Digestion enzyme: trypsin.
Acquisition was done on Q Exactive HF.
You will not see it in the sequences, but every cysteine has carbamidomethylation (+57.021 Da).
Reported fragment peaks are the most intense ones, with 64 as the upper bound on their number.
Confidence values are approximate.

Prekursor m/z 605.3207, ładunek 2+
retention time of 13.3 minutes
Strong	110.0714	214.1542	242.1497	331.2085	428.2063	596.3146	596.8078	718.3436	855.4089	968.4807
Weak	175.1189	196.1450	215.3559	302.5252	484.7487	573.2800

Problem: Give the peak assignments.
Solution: 110.0714 = Imm-H, 175.1189 = y1, 214.1542 = a2, 242.1497 = b2, 331.2085 = y3, 428.2063 = y8^2, 484.7487 = y9^2, 596.3146 = prec-H2O^2, 596.8078 = prec-NH3^2, 718.3436 = y7, 855.4089 = y8, 968.4807 = y9

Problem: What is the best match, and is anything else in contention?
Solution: QIIHGQSDVGR (almost certain)

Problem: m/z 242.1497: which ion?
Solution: That's b2 at m/z 242.1497, in other words the first 2 residues (QI), charge 1+.